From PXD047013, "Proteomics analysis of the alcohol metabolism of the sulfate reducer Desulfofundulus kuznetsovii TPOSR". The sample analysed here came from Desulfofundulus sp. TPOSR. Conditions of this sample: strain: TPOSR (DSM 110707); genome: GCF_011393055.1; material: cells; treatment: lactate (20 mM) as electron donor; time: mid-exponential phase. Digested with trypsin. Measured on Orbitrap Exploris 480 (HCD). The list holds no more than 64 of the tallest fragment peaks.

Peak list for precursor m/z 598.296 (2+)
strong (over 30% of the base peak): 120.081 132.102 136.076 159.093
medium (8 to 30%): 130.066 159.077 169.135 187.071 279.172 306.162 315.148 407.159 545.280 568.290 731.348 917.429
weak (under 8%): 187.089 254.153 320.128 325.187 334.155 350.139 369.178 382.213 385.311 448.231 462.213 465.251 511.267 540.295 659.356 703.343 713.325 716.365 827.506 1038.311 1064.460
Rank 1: DAYGPVGAWFL
Match probability: 0.99
Close rivals: nothing close
Monoisotopic mass: 1194.5710 Da
Cleavages seen: 6 of 10
Measured neutral mass: 1194.577 Da
Ions assigned: 120.081 (immonium F), 132.102 (y1), 136.076 (immonium Y), 159.077 (a2), 159.093 (immonium W), 187.071 (b2), 254.153 (internal GPV), 279.172 (y2), 306.162 (internal WF-CO), 315.148 (internal GAW), 325.187 (internal PVGA), 334.155 (internal WF), 350.139 (b3), 407.159 (b4), 462.213 (internal GAWF), 465.251 (y3), 511.267 (internal PVGAW), 703.343 (a8), 713.325 (b8-H2O), 731.348 (b8), 917.429 (b9)